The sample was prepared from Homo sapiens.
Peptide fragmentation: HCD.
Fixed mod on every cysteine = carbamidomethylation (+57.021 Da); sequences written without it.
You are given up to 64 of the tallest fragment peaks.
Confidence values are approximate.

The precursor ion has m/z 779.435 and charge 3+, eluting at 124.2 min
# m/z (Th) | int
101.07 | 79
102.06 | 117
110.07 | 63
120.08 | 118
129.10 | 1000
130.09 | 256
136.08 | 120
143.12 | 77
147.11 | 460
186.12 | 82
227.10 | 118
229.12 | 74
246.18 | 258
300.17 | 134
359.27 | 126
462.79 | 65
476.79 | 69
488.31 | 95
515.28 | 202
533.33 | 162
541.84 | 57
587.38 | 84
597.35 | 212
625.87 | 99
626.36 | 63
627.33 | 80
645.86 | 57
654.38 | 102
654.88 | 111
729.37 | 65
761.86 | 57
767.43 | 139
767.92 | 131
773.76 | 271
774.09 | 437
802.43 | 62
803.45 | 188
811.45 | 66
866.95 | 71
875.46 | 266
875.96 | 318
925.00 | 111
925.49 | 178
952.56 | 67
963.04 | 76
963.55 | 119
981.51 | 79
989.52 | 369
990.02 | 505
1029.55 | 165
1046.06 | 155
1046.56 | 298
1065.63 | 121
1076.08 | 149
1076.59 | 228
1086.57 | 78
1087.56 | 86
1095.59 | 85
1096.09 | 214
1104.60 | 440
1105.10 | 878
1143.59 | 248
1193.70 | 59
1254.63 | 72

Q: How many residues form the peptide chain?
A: Number of residues: 22.

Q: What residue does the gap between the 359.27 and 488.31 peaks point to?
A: Gap 129.04: glutamate (E), residue mass 129.04.

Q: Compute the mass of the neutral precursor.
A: Taking the proton mass 1.00728 off the m/z and then multiplying by 3 gives 2335.283 Da.

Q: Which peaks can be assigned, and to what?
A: 147.11 = y1 +K; 246.18 = y2 +V; 359.27 = y3 +L; 488.31 = y4 +E; 587.38 = y5 +V; 803.45 = y7 +SE; 1029.55 = y9 +PE; 515.28 = y9^2+; 1086.57 = y10 +G; 1143.59 = y11 +G; 963.04 = y18^2+; 1076.08 = y20^2+ +PE; 1104.60 = y21^2+ +G; 186.12 = b2 +KG; 952.56 = b9; 476.79 = b9^2+; 533.33 = b10^2+ +L; 1193.70 = b11 +Q; 597.35 = b11^2+; 625.87 = b12^2+ +G; 654.38 = b13^2+ +G; 767.43 = b15^2+ +PE; 875.46 = b17^2+ +SE; 925.00 = b18^2+ +V; 989.52 = b19^2+ +E; 1046.06 = b20^2+ +L; 1095.59 = b21^2+ +V; 129.10 = y1-H2O; 130.09 = y1-NH3; 1254.63 = y12-NH3; 627.33 = y12-H2O^2+; 1096.09 = y21-NH3^2+; 645.86 = b13-NH3^2+; 802.43 = b16-NH3^2+; 866.95 = b17-NH3^2+; 773.76 = prec-NH3^3+; 227.10 = int(PE); 229.12 = int(EV); 101.07 = immonium Q; 102.06 = immonium E; 654.88 = b13^2+ iso1; 774.09 = prec-NH3^3+ iso1; 875.96 = b17^2+ iso1; 925.49 = b18^2+ iso1; 990.02 = b19^2+ iso1; 1046.56 = b20^2+ iso1; 1076.59 = y20^2+ iso1; 1105.10 = y21^2+ iso1

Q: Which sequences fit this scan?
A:
1. KGPEIRTGILQGGPESEVELVK (confidence 0.99)

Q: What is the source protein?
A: Pyruvate kinase PKLR (PKLR, P30613), residues 158 to 179.

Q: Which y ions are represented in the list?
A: y1, y2, y3, y4, y5, y7, y9, y10, y11, y18, y20 and y21.

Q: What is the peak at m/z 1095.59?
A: Ion: b21^2+. m/z: 1095.59. Corresponds to the first 21 residues (KGPEIRTGILQGGPESEVELV), charge 2+.

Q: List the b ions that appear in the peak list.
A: b2, b9, b10, b11, b12, b13, b15, b17, b18, b19, b20 and b21.